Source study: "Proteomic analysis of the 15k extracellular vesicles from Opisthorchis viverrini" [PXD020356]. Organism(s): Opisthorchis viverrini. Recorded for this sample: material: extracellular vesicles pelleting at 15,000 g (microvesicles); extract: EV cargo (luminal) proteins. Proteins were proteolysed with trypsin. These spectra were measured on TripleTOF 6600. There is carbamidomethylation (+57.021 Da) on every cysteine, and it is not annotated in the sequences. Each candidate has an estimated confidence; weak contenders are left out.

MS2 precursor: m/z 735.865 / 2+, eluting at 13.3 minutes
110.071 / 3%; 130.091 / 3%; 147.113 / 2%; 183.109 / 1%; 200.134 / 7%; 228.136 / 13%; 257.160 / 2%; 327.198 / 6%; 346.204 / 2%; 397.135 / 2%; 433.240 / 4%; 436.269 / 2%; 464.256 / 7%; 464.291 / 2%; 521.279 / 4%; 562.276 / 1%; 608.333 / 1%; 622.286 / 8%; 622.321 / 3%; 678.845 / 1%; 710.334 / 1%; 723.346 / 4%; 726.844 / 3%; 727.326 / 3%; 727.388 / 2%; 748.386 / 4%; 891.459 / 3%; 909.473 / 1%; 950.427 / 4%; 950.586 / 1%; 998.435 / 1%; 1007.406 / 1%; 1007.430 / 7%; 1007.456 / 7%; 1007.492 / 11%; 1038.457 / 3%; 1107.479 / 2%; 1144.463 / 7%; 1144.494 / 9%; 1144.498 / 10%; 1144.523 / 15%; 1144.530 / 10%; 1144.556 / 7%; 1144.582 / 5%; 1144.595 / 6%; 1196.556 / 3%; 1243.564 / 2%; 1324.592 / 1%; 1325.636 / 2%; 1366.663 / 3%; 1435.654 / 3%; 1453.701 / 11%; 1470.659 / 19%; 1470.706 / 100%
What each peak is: y1 +K 147.113 | y3 +AQ 346.204 | y4 +S 433.240 | y5 +E 562.276 | y7 +SV 748.386 | y9 +SD 950.427 | y10 +G 1007.456 | y11 +H 1144.523 | y13(2+) +LV 678.845 | b2 +NL 228.136 | b3 +V 327.198 | b4 +H 464.256 | b5 +G 521.279 | b7 +SD 723.346 | b12 1196.556 | b13 +Q 1324.592 | y2-18 257.160 | precursor-18(2+) 726.844 | precursor 1470.706 | immonium H 110.071
Shortlist: {"NLVHGSDSVESAQK": 0.99}
Explained intensity: 54%
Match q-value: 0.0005
Protein match: Nucleoside diphosphate kinase (T265_01682, A0A075A1Y7)
Residues: 115-128
Organism: Opisthorchis viverrini
Observed mass: 1469.715 Da
Stretches of unproven order: S6-D7, S8-V9